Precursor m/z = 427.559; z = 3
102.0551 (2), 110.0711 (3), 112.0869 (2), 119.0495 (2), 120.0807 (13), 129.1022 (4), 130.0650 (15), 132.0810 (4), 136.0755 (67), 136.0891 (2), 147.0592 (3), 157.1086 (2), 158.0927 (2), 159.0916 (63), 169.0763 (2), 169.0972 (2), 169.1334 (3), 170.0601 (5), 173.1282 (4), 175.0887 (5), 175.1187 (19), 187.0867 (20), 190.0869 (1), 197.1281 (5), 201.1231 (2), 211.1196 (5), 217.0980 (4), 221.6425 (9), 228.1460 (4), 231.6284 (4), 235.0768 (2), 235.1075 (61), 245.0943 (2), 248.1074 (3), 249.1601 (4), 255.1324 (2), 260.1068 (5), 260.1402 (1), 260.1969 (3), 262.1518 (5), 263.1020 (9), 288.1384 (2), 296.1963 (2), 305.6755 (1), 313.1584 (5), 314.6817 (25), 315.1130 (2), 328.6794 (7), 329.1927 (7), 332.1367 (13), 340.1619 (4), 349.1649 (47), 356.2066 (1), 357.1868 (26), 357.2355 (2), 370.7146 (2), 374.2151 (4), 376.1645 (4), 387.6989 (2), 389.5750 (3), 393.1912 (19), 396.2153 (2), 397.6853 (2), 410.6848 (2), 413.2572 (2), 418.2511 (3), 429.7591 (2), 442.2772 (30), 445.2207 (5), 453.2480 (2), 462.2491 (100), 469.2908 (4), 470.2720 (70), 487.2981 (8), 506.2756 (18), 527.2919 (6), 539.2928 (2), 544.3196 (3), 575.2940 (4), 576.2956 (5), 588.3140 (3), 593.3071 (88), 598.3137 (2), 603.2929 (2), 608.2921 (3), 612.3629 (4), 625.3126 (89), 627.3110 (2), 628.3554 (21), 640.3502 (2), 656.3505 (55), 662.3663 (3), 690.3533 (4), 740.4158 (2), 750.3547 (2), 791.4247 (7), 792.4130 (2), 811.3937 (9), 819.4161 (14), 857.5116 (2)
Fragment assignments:
175.1187 y1 +R
349.1649 y2 +C(pam)
175.0887 y2++
462.2491 y3 +L
231.6284 y3++
625.3126 y4 +Y
313.1584 y4++
811.3937 y5 +W
228.1460 b2 +AR
357.1868 b3 +E
470.2720 b4 +I
656.3505 b5 +W
328.6794 b5++
819.4161 b6 +Y
157.1086 y1-H2O
158.0927 y1-NH3
332.1367 y2-NH3
445.2207 y3-NH3
608.2921 y4-NH3
397.6853 y5-NH3++
211.1196 b2-NH3
340.1619 b3-NH3
453.2480 b4-NH3
329.1927 a3
442.2772 a4
628.3554 a5
791.4247 a6
260.1402 int. LC(pam)-CO
288.1384 int. LC(pam)
102.0551 imm. E
112.0869 imm. R-NH3
136.0755 imm. Y
159.0916 imm. W
Suggested sequence: AREIWYLC(pam)R - 0.90
Modifications: propionamide on C8 | Molecular formula: C58H89N17O14S | Monoisotopic mass: 1279.6496 Da | Share of listed intensity explained: 61% | Cleavages seen: 7 of 8 | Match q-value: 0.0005 | Protein: 1,4-dihydroxy-2-naphthoyl-CoA synthase (menB, B2UMY4) | Residues: 169-177 | Taxon: Akkermansia muciniphila

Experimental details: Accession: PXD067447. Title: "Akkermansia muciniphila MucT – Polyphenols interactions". Sample origin: Akkermansia muciniphila ATCC BAA-835. Recorded for this sample: strain: MucT (ATCC BAA-835); material: cells; medium: basal medium; treatment: vehicle control; time: 12 h. Digestion protease: trypsin. The fragmentation method was HCD, and the measurements were made on Orbitrap Exploris 480.